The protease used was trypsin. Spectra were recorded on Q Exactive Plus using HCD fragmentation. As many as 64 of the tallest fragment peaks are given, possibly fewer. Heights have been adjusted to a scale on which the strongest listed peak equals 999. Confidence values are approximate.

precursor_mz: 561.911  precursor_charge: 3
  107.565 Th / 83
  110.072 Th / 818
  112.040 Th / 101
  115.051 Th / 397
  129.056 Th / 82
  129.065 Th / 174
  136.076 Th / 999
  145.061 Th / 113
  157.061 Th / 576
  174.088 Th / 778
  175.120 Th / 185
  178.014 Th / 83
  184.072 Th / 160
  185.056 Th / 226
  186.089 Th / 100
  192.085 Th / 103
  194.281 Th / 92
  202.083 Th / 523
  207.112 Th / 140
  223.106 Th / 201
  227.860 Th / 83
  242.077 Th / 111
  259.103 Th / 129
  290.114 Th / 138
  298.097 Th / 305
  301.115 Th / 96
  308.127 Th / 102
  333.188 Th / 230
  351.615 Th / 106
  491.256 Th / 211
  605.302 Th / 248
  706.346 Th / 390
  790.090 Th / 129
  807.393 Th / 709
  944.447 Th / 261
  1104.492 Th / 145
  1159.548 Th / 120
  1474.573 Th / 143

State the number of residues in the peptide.
Length: 16 residues.

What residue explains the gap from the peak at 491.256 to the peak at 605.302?
Difference 114.046, in line with asparagine (N) (residue mass 114.043).

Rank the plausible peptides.
NSGSYAC[+57.0215]HTTNSATGR, probability 0.99

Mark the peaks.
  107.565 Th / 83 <unknown>
  110.072 Th / 818 <H immonium>
  112.040 Th / 101 <unknown>
  115.051 Th / 397 <unknown>
  129.056 Th / 82 <unknown>
  129.065 Th / 174 <unknown>
  136.076 Th / 999 <Y immonium>
  145.061 Th / 113 <internal-SG>
  157.061 Th / 576 <unknown>
  174.088 Th / 778 <a2>
  175.120 Th / 185 <y1>
  178.014 Th / 83 <unknown>
  184.072 Th / 160 <b2-H2O>
  185.056 Th / 226 <b2-NH3>
  186.089 Th / 100 <unknown>
  192.085 Th / 103 <unknown>
  194.281 Th / 92 <unknown>
  202.083 Th / 523 <b2>
  207.112 Th / 140 <unknown>
  223.106 Th / 201 <unknown>
  227.860 Th / 83 <unknown>
  242.077 Th / 111 <b3-NH3>
  259.103 Th / 129 <b3>
  290.114 Th / 138 <internal-GSY-H2O>
  298.097 Th / 305 <internal-C[+57.0215]H>
  301.115 Th / 96 <unknown>
  308.127 Th / 102 <internal-GSY>
  333.188 Th / 230 <y3>
  351.615 Th / 106 <unknown>
  491.256 Th / 211 <y5>
  605.302 Th / 248 <y6>
  706.346 Th / 390 <y7>
  790.090 Th / 129 <unknown>
  807.393 Th / 709 <y8>
  944.447 Th / 261 <y9>
  1104.492 Th / 145 <y10>
  1159.548 Th / 120 <unknown>
  1474.573 Th / 143 <unknown>

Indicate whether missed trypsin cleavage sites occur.
Missed cleavages: none.